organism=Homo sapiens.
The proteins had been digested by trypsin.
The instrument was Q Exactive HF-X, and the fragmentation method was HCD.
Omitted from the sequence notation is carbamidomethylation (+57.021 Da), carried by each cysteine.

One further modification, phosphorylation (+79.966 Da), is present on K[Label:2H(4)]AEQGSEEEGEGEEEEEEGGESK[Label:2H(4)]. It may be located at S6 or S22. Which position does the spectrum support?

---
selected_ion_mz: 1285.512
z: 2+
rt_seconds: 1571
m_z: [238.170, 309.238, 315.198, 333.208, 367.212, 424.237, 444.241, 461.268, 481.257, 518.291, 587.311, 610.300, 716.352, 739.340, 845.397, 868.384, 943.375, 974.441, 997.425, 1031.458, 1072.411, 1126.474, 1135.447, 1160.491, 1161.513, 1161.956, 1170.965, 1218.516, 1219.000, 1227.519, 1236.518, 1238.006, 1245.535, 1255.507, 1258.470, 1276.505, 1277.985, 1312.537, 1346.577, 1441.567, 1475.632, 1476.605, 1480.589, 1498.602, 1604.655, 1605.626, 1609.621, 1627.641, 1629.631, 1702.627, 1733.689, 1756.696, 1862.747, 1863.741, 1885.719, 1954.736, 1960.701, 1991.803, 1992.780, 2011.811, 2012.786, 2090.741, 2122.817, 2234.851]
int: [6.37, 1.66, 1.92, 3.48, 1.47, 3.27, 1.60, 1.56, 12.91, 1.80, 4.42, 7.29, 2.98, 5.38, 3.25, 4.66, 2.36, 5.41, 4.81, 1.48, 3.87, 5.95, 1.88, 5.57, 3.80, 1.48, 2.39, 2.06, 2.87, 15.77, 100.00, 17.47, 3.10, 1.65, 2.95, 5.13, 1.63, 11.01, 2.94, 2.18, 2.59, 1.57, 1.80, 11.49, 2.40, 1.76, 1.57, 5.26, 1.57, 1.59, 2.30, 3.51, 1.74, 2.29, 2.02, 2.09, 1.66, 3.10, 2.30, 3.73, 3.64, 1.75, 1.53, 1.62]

The modification lies on S6, hence K[Label:2H(4)]AEQGS[Phospho]EEEGEGEEEEEEGGESK[Label:2H(4)]. ion(s): y5 at 481.257, y12 at 1312.537 and y14 at 1498.602 | fits: S6 | does not fit: S22.

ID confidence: 99%
Peak labels: y2 (238.170); b3-H2O (315.198); b3 (333.208); y3 (367.212); y4 (424.237); b4-NH3 (444.241); b4 (461.268); y5 (481.257); b5 (518.291); b6-H3PO4 (587.311); y6 (610.300); b7-H3PO4 (716.352); y7 (739.340); b8-H3PO4 (845.397); y8 (868.384); b8 (943.375); b9-H3PO4 (974.441); y9 (997.425); b10-H3PO4 (1031.458); b9 (1072.411); y10 (1126.474); b11-H3PO4 (1160.491); precursor-H3PO4^2+ (1236.518); y11 (1255.507); b11 (1258.470); precursor-H2O^2+ (1276.505); y12 (1312.537); b13-H3PO4 (1346.577); y13 (1441.567); b14-H3PO4 (1475.632); y14-H2O (1480.589); y14 (1498.602); b15-H3PO4 (1604.655); y15-H2O (1609.621); y15 (1627.641); b15 (1702.627); b16-H3PO4 (1733.689); y16 (1756.696); b17-H3PO4 (1862.747); b17-H3PO4 iso1 (1863.741); y17 (1885.719); y18-H3PO4 (1954.736); b17 (1960.701); b18-H3PO4 (1991.803); b21-H3PO4 (2234.851)